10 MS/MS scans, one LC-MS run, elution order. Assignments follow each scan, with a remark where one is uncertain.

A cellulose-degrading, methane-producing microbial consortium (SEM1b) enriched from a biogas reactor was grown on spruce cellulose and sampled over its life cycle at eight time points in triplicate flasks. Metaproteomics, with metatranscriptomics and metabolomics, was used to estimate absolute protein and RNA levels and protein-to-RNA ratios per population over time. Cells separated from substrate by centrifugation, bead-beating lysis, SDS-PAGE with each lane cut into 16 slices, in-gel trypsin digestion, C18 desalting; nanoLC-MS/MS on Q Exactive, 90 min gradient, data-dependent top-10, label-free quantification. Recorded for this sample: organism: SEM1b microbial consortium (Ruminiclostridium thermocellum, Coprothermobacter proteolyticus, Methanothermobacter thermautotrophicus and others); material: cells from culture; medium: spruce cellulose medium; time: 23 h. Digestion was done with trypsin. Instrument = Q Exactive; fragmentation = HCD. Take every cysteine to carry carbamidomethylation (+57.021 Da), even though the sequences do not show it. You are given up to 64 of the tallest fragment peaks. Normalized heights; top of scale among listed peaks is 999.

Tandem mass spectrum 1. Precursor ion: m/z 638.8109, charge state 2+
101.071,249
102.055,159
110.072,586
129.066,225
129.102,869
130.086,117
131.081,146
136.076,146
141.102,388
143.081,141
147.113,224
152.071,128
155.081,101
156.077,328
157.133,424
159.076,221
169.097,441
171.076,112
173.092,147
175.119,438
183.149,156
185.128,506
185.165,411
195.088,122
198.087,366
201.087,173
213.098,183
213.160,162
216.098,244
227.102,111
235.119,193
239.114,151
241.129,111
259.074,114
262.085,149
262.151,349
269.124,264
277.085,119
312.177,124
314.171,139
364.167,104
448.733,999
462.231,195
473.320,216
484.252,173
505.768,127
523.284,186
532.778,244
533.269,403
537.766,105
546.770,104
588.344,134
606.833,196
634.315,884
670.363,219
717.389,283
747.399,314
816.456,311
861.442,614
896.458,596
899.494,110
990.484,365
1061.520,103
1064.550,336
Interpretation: GASAENLTAAESR [0.99]
Organism: Thermoclostridium stercorarium; Stretches of unproven order: G1-A2, A10-E11
Marked peaks:
* 101.07 = a2
* 102.06 = Imm-E
* 129.07 = b2
* 175.12 = y1
* 198.09 = b3-18
* 216.10 = b3
* 262.15 = y2
* 269.12 = b4-18
* 462.23 = y4
* 533.27 = y5
* 634.32 = y6
* 747.40 = y7
* 861.44 = y8
* 990.48 = y9
* 1061.52 = y10

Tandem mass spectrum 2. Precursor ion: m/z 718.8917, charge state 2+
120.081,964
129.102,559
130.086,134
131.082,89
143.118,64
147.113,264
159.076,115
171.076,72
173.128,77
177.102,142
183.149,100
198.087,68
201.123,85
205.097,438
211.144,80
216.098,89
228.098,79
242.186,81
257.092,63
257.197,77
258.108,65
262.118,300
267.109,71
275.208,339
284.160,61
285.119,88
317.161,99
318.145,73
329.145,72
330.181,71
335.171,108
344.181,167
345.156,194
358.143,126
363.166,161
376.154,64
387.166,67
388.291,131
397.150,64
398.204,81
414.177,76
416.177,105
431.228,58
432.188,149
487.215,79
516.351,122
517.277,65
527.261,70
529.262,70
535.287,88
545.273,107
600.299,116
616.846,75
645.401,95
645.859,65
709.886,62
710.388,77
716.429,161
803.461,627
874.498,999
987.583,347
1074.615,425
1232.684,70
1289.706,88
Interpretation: unknown

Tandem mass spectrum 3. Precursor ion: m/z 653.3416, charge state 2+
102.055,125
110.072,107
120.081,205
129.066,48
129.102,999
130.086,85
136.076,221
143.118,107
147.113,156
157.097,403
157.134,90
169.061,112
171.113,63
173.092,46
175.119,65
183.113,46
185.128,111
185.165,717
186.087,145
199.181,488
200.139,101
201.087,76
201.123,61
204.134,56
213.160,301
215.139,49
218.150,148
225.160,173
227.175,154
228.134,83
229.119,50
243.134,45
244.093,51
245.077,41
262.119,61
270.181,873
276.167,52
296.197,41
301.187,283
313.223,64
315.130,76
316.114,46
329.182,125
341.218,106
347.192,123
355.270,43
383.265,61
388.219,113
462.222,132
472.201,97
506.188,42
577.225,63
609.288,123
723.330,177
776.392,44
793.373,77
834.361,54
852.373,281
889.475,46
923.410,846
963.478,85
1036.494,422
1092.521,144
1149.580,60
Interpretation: GVIIAQ(+0.98)NFDEAK [0.98]
Organism: Acetivibrio thermocellus; Stretches of unproven order: G1-V2
Marked peaks:
* 102.06 = Imm-E
* 120.08 = Imm-F
* 129.10 = a2
* 130.09 = y1-17
* 147.11 = y1
* 157.10 = b2
* 157.13 = int. IA-28
* 173.09 = int. AQ(+0.98)-28
* 185.13 = int. IA
* 185.17 = int. VI-28
* 199.18 = int. II-28
* 200.14 = y2-18
* 201.09 = int. AQ(+0.98)
* 201.12 = y2-17
* 213.16 = int. VI
* 218.15 = y2
* 227.18 = int. II
* 244.09 = int. Q(+0.98)N
* 245.08 = int. DE
* 262.12 = int. NF
* 270.18 = b3
* 315.13 = int. AQ(+0.98)N
* 316.11 = int. DEA
* 329.18 = y3-18
* 347.19 = y3
* 355.27 = a4
* 383.27 = b4
* 462.22 = y4
* 506.19 = int. Q(+0.98)NFD
* 609.29 = y5
* 723.33 = y6
* 834.36 = y7-18
* 852.37 = y7
* 923.41 = y8
* 1036.49 = y9
* 1149.58 = y10

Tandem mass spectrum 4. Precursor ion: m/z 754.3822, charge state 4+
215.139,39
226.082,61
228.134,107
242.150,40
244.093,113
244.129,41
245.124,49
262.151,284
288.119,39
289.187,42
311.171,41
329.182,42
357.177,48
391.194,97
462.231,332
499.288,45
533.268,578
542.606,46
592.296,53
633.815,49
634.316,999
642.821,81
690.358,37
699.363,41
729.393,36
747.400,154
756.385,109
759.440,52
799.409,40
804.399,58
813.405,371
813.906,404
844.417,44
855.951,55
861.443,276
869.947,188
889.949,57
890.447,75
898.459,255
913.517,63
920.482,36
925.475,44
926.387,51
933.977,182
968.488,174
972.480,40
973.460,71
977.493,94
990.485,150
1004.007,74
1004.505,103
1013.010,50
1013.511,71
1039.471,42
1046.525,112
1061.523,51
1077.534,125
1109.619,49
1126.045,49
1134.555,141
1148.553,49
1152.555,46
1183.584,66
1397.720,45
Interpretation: LGAYQ(+0.98)NRLEHTINNLGASAENLTAAESR [0.50]; LGAYQN(+0.98)RLEHTINNLGASAENLTAAESR [0.45]
The fragments leave the site open.
Organism: Thermoclostridium stercorarium
Marked peaks for the first candidate:
* 215.14 = int. TI
* 228.13 = int. IN
* 242.15 = b3
* 244.09 = int. Q(+0.98)N
* 244.13 = int. TAA
* 245.12 = y2-17
* 262.15 = y2
* 288.12 = int. SAE
* 311.17 = int. TIN-18
* 329.18 = int. TIN
* 357.18 = int. ENL
* 391.19 = y3
* 462.23 = y4
* 533.27 = y5
* 542.61 = b14^3
* 592.30 = b10^2
* 633.82 = b11-18^2
* 634.32 = y6
* 642.82 = b11^2
* 690.36 = b12-18^2
* 699.36 = b12^2
* 729.39 = y7-18
* 747.40 = y7
* 756.39 = b13^2
* 804.40 = b7
* 813.41 = b14^2
* 813.91 = b14^2 M+1
* 844.42 = y8-17
* 861.44 = y8
* 869.95 = b15^2
* 889.95 = b16-17^2
* 890.45 = b16-17^2 M+1
* 898.46 = b16^2
* 933.98 = b17^2
* 968.49 = b18-18^2
* 972.48 = y9-18
* 973.46 = y9-17
* 977.49 = b18^2
* 990.49 = y9
* 1004.01 = b19-18^2
* 1004.51 = b19-17^2
* 1013.01 = b19^2
* 1013.51 = b19^2 M+1
* 1046.53 = b9
* 1061.52 = y10
* 1077.53 = b20^2
* 1126.05 = b21-17^2
* 1134.56 = b21^2
* 1148.55 = y11
* 1183.58 = b10
* 1397.72 = b12

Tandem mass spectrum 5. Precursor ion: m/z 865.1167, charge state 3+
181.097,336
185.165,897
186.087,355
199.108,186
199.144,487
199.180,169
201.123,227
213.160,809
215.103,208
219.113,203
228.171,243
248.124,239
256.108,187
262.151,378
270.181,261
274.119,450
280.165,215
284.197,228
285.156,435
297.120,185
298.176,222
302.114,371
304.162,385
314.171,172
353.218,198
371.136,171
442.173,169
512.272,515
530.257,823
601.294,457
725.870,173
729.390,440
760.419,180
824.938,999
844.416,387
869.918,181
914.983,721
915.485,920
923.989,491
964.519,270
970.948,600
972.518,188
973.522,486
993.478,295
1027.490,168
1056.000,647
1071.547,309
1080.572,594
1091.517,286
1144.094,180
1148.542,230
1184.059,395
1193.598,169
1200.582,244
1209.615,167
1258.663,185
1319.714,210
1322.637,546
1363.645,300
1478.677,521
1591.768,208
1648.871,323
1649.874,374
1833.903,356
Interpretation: VVKPFTDANPHITVEPTVVDWSAA [0.90]
Organism: Acetivibrio thermocellus; Stretches of unproven order: K3-N9, P10-I12, T13-V14, P16-T17, V19-D20, S22-A24
Marked peaks:
* 199.14 = b2
* 248.12 = y3
* 280.17 = int. PTV-18
* 298.18 = int. PTV
* 314.17 = int. VVD
* 512.27 = int. PTVVD
* 760.42 = b14^2
* 824.94 = b15^2
* 914.98 = b17-18^2
* 915.49 = b17-18^2 M+1
* 923.99 = b17^2
* 964.52 = b18-18^2
* 972.52 = b9
* 973.52 = b18^2
* 1080.57 = b20^2
* 1319.71 = b12
* 1648.87 = b15
* 1649.87 = b15 M+1

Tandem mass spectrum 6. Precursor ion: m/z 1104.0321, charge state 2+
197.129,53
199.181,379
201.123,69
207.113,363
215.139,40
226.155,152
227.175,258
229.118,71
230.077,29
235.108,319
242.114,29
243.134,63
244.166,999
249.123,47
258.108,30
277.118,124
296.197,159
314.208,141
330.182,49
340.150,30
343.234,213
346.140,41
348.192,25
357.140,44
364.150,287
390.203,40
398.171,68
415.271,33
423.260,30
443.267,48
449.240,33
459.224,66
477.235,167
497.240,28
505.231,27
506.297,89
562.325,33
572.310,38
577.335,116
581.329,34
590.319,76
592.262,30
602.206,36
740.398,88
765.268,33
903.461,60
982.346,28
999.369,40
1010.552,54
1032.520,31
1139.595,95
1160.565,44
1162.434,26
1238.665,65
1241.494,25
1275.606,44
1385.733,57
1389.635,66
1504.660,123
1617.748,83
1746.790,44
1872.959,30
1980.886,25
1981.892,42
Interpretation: LISFELDNDQQ(+0.98)YYAYVPK [0.75]; LISFELDNDQ(+0.98)QYYAYVPK [0.20]
The fragments leave the site open.
Marked peaks for the first candidate:
* 197.13 = int. VP
* 199.18 = a2
* 201.12 = int. IS
* 207.11 = int. SF-28
* 215.14 = int. EL-28
* 226.16 = y2-18
* 227.18 = b2
* 229.12 = int. LD
* 230.08 = int. DN
* 235.11 = int. SF
* 243.13 = int. EL
* 244.17 = y2
* 249.12 = int. FE-28
* 258.11 = int. QQ(+0.98)
* 277.12 = int. FE
* 296.20 = b3-18
* 314.21 = b3
* 330.18 = int. ISF-18
* 343.23 = y3
* 346.14 = int. SFE-18
* 348.19 = int. ISF
* 364.15 = int. SFE
* 390.20 = int. FEL
* 398.17 = int. YYA
* 443.27 = b4-18
* 477.24 = int. ISFE
* 497.24 = int. YAYV
* 505.23 = int. FELD
* 506.30 = y4
* 562.33 = a5
* 572.31 = b5-18
* 577.34 = y5
* 590.32 = b5
* 740.40 = y6
* 903.46 = y7
* 1160.57 = y9
* 1389.64 = y11
* 1504.66 = y12
* 1617.75 = y13
* 1746.79 = y14
* 1980.89 = y16
* 1981.89 = y16 M+1

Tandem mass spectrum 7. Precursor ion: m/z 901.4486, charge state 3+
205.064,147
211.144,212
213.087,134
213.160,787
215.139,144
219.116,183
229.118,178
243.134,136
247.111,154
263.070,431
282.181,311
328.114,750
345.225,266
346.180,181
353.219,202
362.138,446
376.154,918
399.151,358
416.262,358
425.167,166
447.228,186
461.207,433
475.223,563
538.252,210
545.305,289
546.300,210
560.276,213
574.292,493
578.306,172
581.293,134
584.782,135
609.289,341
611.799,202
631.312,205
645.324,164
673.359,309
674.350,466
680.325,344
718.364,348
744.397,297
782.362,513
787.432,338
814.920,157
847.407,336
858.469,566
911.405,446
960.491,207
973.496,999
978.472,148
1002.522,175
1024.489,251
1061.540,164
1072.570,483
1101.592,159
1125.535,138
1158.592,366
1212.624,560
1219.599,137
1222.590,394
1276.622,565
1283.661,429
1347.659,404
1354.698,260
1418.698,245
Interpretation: VIVNGATYFSVVDNPTLEGM(+15.99)FNAAR at M+1 [0.45]; VIVN(+0.98)GATYFSVVDNPTLEGM(+15.99)FNAAR [0.40]; VIVNGATYFSVVDN(+0.98)PTLEGM(+15.99)FNAAR [0.05]
Deamidation and a 13C precursor both add about 1 Da.
Organism: Coprothermobacter proteolyticus
Marked peaks for the first candidate:
* 213.16 = b2
* 578.31 = y5
* 611.80 = y11^2
* 718.36 = y7-64
* 782.36 = y7
* 847.41 = y8-64
* 911.41 = y8
* 960.49 = y9-64
* 1024.49 = y9
* 1061.54 = y10-64
* 1125.54 = y10
* 1158.59 = y11-64
* 1222.59 = y11

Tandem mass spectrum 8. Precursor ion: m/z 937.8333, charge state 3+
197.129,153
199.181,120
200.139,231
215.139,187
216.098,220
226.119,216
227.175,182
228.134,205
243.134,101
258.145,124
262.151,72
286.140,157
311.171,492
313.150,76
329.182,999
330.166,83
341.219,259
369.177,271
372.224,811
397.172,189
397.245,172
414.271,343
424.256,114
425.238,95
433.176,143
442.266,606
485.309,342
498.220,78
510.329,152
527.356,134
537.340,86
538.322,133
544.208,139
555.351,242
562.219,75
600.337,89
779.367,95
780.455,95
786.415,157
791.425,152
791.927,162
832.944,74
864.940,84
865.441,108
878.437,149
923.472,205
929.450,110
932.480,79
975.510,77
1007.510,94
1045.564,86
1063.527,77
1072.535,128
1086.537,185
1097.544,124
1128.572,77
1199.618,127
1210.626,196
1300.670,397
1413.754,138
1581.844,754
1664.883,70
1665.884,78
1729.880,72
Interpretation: LTNLLLEN(+0.98)GIM(+15.99)PAITLYHWDLPQK at M+1 [0.90]
Organism: Acetivibrio thermocellus; Stretches of unproven order: L1-T2, L6-E7, N8-I10, P12-A13, P22-K24
Marked peaks:
* 197.13 = b2-18
* 199.18 = int. LL-28
* 200.14 = int. NL-28
* 215.14 = b2
* 216.10 = int. TN
* 226.12 = int. PQ
* 227.18 = int. LL
* 228.13 = int. NL
* 243.13 = int. LE
* 258.15 = y2-17
* 286.14 = int. N(+0.98)GI
* 311.17 = b3-18
* 329.18 = b3
* 341.22 = int. NLL
* 372.22 = y3
* 414.27 = a4
* 424.26 = b4-18
* 425.24 = b4-17
* 433.18 = int. N(+0.98)GIM(+15.99)
* 442.27 = b4
* 485.31 = y4
* 527.36 = a5
* 537.34 = b5-18
* 538.32 = b5-17
* 555.35 = b5
* 600.34 = y5
* 780.46 = b7-17
* 786.42 = y6
* 791.43 = y13^2
* 791.93 = y13^2 M+1
* 832.94 = y14-64^2
* 864.94 = y14^2
* 865.44 = y14^2 M+1
* 923.47 = y7
* 975.51 = y17-64^2
* 1007.51 = y17^2
* 1063.53 = y18-17^2
* 1086.54 = y8
* 1128.57 = y19^2
* 1199.62 = y9
* 1300.67 = y10
* 1413.75 = y11
* 1581.84 = y13
* 1664.88 = y14-64
* 1665.88 = y14-64 M+1

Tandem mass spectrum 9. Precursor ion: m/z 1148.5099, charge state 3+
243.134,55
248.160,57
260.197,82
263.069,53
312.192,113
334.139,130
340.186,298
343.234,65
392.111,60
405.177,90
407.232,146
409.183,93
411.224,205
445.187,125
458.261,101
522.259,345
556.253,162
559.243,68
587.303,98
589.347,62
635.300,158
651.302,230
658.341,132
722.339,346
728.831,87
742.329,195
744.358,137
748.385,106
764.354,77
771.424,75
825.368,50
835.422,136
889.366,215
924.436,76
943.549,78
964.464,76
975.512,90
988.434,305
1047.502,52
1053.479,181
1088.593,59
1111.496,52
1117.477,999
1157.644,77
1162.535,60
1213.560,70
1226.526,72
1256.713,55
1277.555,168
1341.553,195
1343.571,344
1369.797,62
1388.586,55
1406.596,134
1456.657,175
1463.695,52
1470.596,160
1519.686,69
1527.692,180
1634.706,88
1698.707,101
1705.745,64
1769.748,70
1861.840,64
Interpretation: HAAEFWM(+15.99)VEPEIAFADLEDDM(+31.99)ELAEDMLK [0.75]; HAAEFWM(+15.99)VEPEIAFADLEDDMELAEDM(+31.99)LK [0.10]
The fragments leave the site open.
Organism: Acetivibrio thermocellus
Marked peaks for the first candidate:
* 243.13 = int. EI
* 260.20 = y2
* 334.14 = int. FAD
* 340.19 = int. PEI
* 405.18 = int. AFAD
* 409.18 = b4
* 411.22 = int. PEIA
* 445.19 = b7^2
* 556.25 = b5
* 559.24 = b9^2
* 728.83 = b12^2
* 742.33 = b6
* 764.35 = b13^2
* 825.37 = b7-64
* 889.37 = b7
* 924.44 = b8-64
* 988.43 = b8
* 1053.48 = b9-64
* 1111.50 = y9
* 1117.48 = b9
* 1226.53 = y10
* 1341.55 = y11
* 1343.57 = b11
* 1456.66 = b12
* 1463.70 = b13-64
* 1470.60 = y12
* 1527.69 = b13
* 1698.71 = y14
* 1769.75 = y15

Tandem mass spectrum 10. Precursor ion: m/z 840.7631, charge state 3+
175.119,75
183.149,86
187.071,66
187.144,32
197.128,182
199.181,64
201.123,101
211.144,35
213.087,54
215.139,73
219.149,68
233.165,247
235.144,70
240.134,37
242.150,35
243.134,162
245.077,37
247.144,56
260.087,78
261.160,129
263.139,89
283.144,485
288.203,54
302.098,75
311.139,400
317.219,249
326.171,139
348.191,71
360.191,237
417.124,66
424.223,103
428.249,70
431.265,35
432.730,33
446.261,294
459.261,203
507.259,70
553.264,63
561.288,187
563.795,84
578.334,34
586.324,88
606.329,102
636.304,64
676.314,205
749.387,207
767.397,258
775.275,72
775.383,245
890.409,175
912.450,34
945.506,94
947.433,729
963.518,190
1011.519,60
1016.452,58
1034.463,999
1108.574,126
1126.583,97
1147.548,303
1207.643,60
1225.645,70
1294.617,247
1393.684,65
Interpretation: YFLETLPVYVFISGDVDDEGIK at M+1 [0.99]
Organism: Acetivibrio thermocellus; Stretches of unproven order: Y1-F2, T5-L6, P7-V8, G20-K22
Marked peaks:
* 183.15 = int. LP-28
* 187.07 = int. EG
* 187.14 = int. TL-28
* 197.13 = int. PV
* 201.12 = int. IS
* 211.14 = int. LP
* 215.14 = int. TL
* 219.15 = int. VF-28
* 233.17 = int. FL-28
* 235.14 = int. VY-28
* 243.13 = int. LE
* 245.08 = int. DE
* 247.14 = int. VF
* 260.09 = int. SGD
* 261.16 = int. FL
* 263.14 = int. VY
* 283.14 = a2
* 302.10 = int. DEG
* 311.14 = b2
* 317.22 = y3
* 348.19 = int. FIS
* 360.19 = int. PVY
* 417.12 = int. DDEG
* 424.22 = b3
* 428.25 = y4-18
* 446.26 = y4
* 459.26 = int. PVYV
* 553.26 = b4
* 561.29 = y5
* 606.33 = int. PVYVF
* 636.30 = b5-18
* 676.31 = y6
* 749.39 = b6-18
* 767.40 = b6
* 775.38 = y7
* 890.41 = y8
* 945.51 = b8-18
* 947.43 = y9
* 963.52 = b8
* 1016.45 = y10-18
* 1034.46 = y10
* 1108.57 = b9-18
* 1126.58 = b9
* 1147.55 = y11
* 1207.64 = b10-18
* 1225.65 = b10
* 1294.62 = y12
* 1393.68 = y13